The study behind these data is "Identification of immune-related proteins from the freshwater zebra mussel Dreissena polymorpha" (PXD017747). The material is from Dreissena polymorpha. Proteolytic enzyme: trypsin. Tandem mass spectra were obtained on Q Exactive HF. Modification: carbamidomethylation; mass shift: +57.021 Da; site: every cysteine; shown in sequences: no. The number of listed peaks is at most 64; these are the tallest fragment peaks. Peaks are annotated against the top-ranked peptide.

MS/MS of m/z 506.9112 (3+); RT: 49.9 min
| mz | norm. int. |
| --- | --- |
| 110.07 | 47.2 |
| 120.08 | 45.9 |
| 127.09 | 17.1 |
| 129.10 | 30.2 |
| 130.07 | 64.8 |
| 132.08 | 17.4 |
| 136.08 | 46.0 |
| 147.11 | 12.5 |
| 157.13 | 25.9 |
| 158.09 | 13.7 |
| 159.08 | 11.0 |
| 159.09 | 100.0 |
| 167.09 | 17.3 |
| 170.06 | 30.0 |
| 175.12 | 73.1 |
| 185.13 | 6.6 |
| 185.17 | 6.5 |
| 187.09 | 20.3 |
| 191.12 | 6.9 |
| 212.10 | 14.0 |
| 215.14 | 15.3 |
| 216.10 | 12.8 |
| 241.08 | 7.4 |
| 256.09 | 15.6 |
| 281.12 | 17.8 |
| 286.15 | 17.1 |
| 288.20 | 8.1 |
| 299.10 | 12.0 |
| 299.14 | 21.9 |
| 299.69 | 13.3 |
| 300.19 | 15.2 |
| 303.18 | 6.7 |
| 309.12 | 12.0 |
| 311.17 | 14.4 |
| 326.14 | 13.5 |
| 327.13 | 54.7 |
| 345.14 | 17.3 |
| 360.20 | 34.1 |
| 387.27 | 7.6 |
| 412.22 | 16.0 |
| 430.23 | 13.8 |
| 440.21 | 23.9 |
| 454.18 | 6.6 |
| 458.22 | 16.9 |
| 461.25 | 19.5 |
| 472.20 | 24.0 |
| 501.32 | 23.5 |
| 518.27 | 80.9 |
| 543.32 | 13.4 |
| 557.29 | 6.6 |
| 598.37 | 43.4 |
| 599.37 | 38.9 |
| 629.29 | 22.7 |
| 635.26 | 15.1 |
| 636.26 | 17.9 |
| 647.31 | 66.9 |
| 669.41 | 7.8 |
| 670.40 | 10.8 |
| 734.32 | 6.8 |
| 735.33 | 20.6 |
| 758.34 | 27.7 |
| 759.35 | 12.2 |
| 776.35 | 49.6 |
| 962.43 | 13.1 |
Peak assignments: y1+ at 175.12 | y2+ at 303.18 | y3+ at 360.20 | y4+ at 461.25 | y5+ at 518.27 | y6+ at 647.31 | y7+ at 776.35 | y8+ at 962.43 | b4+ at 345.14 | b5+ at 458.22 | b6+ at 557.29 | y1-NH3+ at 158.09 | y2-NH3+ at 286.15 | y6-H2O+ at 629.29 | y7-H2O+ at 758.34 | b3-H2O+ at 256.09 | b4-H2O+ at 327.13 | b5-H2O+ at 440.21 | a2+ at 159.08 | a5+ at 430.23 | int(AI-CO) at 157.13 | int(AI) at 185.13 | immonium W at 159.09
Peptide: EGSAIVWEEGTGQR, 0.99
Mods: none
Elemental formula: C64H99N19O24
Calculated mass: 1517.7110 Da
Precursor neutral mass: 1517.712 Da
Order not fixed by the main ion series: E1-A4